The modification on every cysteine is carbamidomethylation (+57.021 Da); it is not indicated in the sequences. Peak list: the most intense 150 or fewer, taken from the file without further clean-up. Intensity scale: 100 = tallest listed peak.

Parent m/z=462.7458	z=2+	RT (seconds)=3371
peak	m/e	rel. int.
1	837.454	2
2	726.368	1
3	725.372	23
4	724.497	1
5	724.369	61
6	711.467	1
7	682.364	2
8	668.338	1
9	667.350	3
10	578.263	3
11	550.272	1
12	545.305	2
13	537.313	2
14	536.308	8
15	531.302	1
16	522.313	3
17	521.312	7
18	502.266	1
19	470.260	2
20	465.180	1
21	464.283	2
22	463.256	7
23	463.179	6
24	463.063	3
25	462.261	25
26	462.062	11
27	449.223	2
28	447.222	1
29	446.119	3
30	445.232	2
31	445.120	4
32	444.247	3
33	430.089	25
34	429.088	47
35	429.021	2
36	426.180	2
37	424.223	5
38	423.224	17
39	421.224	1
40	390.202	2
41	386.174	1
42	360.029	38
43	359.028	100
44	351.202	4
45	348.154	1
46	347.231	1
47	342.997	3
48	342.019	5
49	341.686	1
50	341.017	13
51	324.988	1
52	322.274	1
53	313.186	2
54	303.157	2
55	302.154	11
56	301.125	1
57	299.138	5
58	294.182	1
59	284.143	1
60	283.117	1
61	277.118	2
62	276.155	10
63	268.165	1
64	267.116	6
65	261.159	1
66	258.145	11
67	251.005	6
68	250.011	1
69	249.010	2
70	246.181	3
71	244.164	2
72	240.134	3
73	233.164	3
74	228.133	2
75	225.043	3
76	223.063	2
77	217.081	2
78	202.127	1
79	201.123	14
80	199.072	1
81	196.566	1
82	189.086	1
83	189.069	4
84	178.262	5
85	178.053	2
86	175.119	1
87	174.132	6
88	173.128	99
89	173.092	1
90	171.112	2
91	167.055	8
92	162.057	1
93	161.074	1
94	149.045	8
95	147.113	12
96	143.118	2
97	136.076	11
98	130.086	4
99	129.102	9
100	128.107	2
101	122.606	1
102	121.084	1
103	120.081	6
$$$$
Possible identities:
1. SLGMIFEK	0.99
Mods: none
Monoisotopic mass: 923.4786 Da
Error: -1.7 ppm
Explained intensity: 44%
Bond coverage: 7 of 7
Neutral mass: 923.477 Da
Ion assignments: F immonium 120.08, F immonium isotope 121.08, y1-H2O 129.10, y1-NH3 130.09, internal LG-CO 143.12, y1 147.11, internal GM-CO 161.07, internal LG 171.11, a2 173.13, a2 isotope 174.13, internal GM 189.07, b2 201.12, b2 isotope 202.13, internal IF-CO 233.16, b3-H2O 240.13, b3 258.15, internal IF 261.16, y2 276.16, internal FE 277.12, internal LGM 302.15, internal LGM isotope 303.16, internal IFE 390.20, y3 423.22, y3 isotope 424.22, internal GMIF 449.22, b5 502.27, y4 536.31, y4 isotope 537.31, y5 667.35, y6 724.37, y6 isotope 725.37, y7 837.45

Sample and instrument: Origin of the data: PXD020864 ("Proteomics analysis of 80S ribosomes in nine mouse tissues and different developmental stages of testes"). Biological source: Mus musculus. Experimental condition: material: liver; time: adult; extract: 80S ribosome (monosome) proteins. Protease used: trypsin. For these measurements the instrument was Orbitrap Fusion Lumos and fragmentation was done by HCD.